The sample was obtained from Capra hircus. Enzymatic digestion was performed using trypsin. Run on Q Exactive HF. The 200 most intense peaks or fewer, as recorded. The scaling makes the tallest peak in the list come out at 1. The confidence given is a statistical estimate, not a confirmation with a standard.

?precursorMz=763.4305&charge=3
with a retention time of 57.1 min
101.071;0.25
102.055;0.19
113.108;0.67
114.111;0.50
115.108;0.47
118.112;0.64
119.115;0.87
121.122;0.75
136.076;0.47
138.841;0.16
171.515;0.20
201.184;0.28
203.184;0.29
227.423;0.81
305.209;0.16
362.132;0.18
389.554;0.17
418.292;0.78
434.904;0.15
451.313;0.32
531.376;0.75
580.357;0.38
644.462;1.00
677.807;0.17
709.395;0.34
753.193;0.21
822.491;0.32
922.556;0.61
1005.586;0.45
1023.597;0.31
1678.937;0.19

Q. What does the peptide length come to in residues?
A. 14 residues long.

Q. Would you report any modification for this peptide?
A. Yes. What should be reported: an iTRAQ 8-plex tag on the N-terminus and an iTRAQ 8-plex tag on K14.

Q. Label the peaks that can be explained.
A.
* 451.313 = y_1 +K[iTRAQ8plex]
* 580.357 = y_2 +E
* 709.395 = y_3 +E
* 822.491 = y_4 +L
* 418.292 = b_1 +[iTRAQ8plex]-L
* 531.376 = b_2 +L
* 644.462 = b_3 +L
* 922.556 = b_5 +YD
* 1023.597 = b_6 +T
* 1005.586 = b_6-H2O
* 101.071 = immonium Q
* 102.055 = immonium E
* 136.076 = immonium Y
* 305.209 = tag ion
* 113.108 = tag reporter
* 114.111 = tag reporter
* 115.108 = tag reporter
* 118.112 = tag reporter
* 119.115 = tag reporter
* 121.122 = tag reporter

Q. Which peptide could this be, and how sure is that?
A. [iTRAQ8plex]-LLLYDTVQSELEEK[iTRAQ8plex] - 0.99

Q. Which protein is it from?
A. BRMS1 like transcriptional repressor (BRMS1L, A0A452EVT9), residues 151 to 164; it is shared, with other genes numbering 1.

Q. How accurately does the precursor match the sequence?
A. Calculation gives m/z 763.4330, hence an error of -3.3 ppm.